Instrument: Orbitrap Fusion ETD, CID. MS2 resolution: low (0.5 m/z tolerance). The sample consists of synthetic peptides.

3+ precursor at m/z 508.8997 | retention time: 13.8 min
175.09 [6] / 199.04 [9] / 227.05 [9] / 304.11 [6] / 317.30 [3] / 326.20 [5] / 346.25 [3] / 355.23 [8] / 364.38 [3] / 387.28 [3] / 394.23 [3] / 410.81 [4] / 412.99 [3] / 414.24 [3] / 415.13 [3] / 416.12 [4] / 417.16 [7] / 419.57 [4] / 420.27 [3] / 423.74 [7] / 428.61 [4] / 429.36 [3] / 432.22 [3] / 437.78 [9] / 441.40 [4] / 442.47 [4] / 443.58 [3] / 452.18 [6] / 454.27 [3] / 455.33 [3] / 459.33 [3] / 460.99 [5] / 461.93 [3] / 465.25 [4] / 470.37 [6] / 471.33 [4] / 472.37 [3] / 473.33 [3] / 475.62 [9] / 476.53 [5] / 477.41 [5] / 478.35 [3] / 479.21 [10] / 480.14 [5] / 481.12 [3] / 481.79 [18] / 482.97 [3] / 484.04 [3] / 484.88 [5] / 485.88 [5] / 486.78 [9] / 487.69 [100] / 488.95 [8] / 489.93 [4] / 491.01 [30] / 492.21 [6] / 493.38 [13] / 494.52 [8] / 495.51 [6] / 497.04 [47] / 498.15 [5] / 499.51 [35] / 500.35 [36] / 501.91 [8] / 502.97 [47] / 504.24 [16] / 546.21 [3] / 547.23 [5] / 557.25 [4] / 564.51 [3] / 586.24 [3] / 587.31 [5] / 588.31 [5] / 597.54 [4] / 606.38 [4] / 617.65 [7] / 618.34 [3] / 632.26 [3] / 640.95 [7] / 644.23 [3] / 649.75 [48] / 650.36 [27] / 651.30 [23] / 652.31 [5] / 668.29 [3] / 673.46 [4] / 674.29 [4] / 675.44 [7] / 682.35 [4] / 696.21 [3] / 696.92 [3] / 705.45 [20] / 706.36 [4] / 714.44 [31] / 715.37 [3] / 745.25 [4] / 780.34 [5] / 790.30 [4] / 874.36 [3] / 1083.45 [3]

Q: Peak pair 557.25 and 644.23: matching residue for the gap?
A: gap=86.98; residue=serine (S); residue mass=87.03

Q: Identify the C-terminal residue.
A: R, arginine.

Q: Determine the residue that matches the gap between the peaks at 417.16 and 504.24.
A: The spacing of 87.08 matches serine (S), whose residue mass is 87.03.

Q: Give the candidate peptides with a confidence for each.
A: PESKDSTEM(ox)SLER 99%

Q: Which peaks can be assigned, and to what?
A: 175.09: y1+; 304.11: y2+; 417.16: y3+; 504.24: y4+; 780.34: y6+; 1083.45: y9+; 649.75: y11++; 714.44: y12++; 227.05: b2+; 557.25: b5+; 644.23: b6+; 745.25: b7+; 874.36: b8+; 437.78: b8++; 475.62: y8-H2O++; 705.45: y12-H2O++; 199.04: a2+; 502.97: parent-H2O+++

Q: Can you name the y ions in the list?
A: y1, y2, y3, y4, y6, y9, y11 and y12.

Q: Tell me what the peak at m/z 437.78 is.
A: It is b8++ at m/z 437.78: the first 8 residues (PESKDSTE), charge 2+.

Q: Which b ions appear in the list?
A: b2, b5, b6, b7 and b8.